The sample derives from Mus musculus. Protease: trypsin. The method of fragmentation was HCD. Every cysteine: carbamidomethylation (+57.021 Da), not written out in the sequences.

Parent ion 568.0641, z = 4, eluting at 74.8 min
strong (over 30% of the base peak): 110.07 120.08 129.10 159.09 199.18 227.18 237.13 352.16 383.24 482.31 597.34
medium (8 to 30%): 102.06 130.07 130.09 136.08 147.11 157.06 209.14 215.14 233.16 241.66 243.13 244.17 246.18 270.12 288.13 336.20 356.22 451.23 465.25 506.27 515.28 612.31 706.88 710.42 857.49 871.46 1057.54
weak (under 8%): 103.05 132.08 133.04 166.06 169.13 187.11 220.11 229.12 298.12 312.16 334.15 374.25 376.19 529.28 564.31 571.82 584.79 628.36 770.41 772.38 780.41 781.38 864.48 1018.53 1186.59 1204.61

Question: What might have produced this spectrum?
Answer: LLEWTKRENLEFIDVHVK
Confidence: confident
Lower-ranked matches: none found

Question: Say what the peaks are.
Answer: 102.06 is immonium E, 110.07 is immonium H, 120.08 is immonium F, 129.10 is y(1)-18, 130.09 is y(1)-17, 147.11 is y(1), 159.09 is immonium W, 199.18 is a(2), 209.14 is int VH-28, 215.14 is int LE-28, 227.18 is b(2), 229.12 is int ID, 237.13 is int VH, 241.66 is y(4)^2, 243.13 is int LE, 246.18 is y(2), 270.12 is int WT-18, 288.13 is int WT, 336.20 is int VHV, 352.16 is int DVH, 356.22 is b(3), 376.19 is int FID, 383.24 is y(3), 451.23 is int DVHV, 465.25 is int IDVH, 482.31 is y(4), 597.34 is y(5), 706.88 is b(11)^2, 710.42 is y(6), 780.41 is b(12)^2, 857.49 is y(7), 864.48 is y(14)^2

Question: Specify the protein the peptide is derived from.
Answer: Leukocyte elastase inhibitor A (Serpinb1a, Q9D154), residues 255 to 272.

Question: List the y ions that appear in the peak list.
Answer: y1, y2, y3, y4, y5, y6, y7 and y14.

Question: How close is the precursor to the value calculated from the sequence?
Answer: The calculated value is m/z 568.0639, and the resulting error is +0.3 ppm.